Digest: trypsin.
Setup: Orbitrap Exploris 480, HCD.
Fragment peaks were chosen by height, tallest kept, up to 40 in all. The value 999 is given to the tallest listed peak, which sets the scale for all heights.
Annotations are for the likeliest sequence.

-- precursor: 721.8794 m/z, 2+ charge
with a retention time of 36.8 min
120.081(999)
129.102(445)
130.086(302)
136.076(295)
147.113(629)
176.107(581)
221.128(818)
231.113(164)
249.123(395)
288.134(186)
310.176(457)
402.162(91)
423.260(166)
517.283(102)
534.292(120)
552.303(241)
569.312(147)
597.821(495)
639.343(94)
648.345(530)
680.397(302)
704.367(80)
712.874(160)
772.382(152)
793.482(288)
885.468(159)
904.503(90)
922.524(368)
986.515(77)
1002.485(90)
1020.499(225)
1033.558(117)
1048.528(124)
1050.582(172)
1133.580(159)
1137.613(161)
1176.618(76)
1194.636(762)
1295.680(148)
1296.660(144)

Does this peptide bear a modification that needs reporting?
The answer is no.

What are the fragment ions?
120.081 -> imm(F) | 129.102 -> y1-18 | 130.086 -> y1-17 | 136.076 -> imm(Y) | 147.113 -> y1 | 221.128 -> a2 | 231.113 -> b2-18 | 249.123 -> b2 | 288.134 -> b3-18 | 310.176 -> y2 | 402.162 -> GSQE internal | 423.260 -> y3 | 517.283 -> y8-17^2 | 534.292 -> y4-18 | 552.303 -> y4 | 569.312 -> y9^2 | 597.821 -> y10^2 | 639.343 -> y11-18^2 | 648.345 -> y11^2 | 680.397 -> y5 | 712.874 -> prec-18^2 | 793.482 -> y6 | 922.524 -> y7 | 1002.485 -> b9-18 | 1020.499 -> b9 | 1033.558 -> y8-17 | 1050.582 -> y8 | 1133.580 -> b10 | 1137.613 -> y9 | 1176.618 -> y10-18 | 1194.636 -> y10 | 1295.680 -> y11

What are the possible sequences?
FTGSQELKELYK
Probability correct: 99%

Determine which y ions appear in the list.
y1, y2, y3, y4, y5, y6, y7, y8, y9, y10 and y11.

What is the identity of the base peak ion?
Ion imm(F) is the peak at m/z 120.081: the immonium ion of phenylalanine.

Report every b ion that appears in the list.
b2, b9 and b10.